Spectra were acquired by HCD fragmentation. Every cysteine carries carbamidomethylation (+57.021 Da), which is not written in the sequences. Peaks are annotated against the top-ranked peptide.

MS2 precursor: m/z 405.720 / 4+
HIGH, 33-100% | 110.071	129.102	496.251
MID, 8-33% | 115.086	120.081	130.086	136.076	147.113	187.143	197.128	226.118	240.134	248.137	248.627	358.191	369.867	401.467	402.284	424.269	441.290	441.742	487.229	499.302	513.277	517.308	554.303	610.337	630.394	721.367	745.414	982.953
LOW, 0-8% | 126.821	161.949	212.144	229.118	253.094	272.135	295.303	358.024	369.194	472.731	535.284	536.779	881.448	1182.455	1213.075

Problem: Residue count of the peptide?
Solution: 13 residues in total.

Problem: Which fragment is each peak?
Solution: y1 at 147.113, y3 at 402.284, y4 at 517.308, y5 at 630.394, y6 at 745.414, y7(2+) at 441.742, y9(2+) at 554.303, y9(3+) at 369.867, b4 at 513.277, b5 at 610.337, y1-H2O at 129.102, y1-NH3 at 130.086, y4-H2O at 499.302, b4-NH3 at 496.251, b4-H2O(2+) at 248.137, b4-NH3(2+) at 248.627, b6-NH3 at 721.367, b8-NH3(2+) at 487.229, p-NH3(4+) at 401.467, int(PQ) at 226.118, int(DL) at 229.118, int(HD) at 253.094, int(RD) at 272.135, imm. H at 110.071

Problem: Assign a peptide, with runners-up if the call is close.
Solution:
#1 QLRDPQHDLDRVK, probability 99%

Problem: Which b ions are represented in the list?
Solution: b4 and b5.